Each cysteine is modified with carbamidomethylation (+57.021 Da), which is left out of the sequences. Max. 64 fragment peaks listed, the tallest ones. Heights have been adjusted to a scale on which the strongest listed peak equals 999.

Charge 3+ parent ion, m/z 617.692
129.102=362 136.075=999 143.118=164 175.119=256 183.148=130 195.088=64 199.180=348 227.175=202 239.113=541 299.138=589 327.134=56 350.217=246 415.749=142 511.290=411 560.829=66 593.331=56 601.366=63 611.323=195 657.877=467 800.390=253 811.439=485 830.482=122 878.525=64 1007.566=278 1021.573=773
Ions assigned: y_1 +R 175.119, y_5 611.323, y_7 +SL 811.439, y_9 +PL 1021.573, y_9(2+) 511.290, y_10(2+) +V 560.829, y_12(2+) +PP 657.877, b_2 +TH 239.113, b_8 830.482, b_8(2+) 415.749, internal HG 195.088
Interpretation: THGIKPPVPLSLAHVER (0.90)
Modifications: none
Chemical formula: C84H139N25O22
Theoretical neutral mass: 1850.0527 Da
Share of listed intensity explained: 48%
Cleavages seen: 7 of 16
Protein's organism: Pseudomonas putida
Precursor neutral mass: 1850.054 Da
Order taken from the database: T1-H2, G3-K5, P9-L10, S11-L12, A13-E16

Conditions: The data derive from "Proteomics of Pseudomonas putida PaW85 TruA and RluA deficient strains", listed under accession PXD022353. The origin of the sample is Pseudomonas putida KT2440. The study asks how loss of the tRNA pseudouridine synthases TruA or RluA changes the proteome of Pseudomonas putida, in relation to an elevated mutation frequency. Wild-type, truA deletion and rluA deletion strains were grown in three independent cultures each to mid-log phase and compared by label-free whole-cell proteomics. Sample details: strain: PaW85 (KT2440 isogenic); material: whole cells; genotype: wild type; medium: M9 glucose + casamino acids; time: mid-log phase. The peptides come from proteins digested with trypsin. Which instrument? LTQ Orbitrap XL.